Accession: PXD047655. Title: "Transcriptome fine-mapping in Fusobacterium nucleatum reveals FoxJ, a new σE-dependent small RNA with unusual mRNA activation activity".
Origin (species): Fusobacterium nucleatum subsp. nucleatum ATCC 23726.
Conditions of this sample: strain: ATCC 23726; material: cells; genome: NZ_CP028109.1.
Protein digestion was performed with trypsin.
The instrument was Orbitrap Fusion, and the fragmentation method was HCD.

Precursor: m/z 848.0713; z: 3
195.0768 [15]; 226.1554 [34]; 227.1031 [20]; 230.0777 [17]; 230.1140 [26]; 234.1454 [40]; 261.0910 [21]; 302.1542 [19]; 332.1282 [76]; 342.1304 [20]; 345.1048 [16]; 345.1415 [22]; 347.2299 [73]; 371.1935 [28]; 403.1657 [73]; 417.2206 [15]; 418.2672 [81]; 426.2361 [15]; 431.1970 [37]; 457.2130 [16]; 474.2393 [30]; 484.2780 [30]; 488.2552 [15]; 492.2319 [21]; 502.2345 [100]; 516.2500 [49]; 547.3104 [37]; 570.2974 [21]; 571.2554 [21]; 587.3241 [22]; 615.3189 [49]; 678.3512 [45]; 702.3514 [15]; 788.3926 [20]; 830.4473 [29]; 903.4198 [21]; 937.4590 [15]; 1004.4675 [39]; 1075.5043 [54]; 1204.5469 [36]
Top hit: TQDPEVPKPAMQQETQEITEDK (60%)
Measured neutral mass: 2541.192 Da
Peak identities:
* 230.1140 = b2
* 345.1415 = b3
* 492.2319 = y4
Likely co-fragmented peptide: DNNFEATDEELNQR (2+, m/z 847.87): b2 230.0777, y3 417.2206, y6 788.3926, y7 903.4198, y8 1004.4675, y9 1075.5043, y10 1204.5469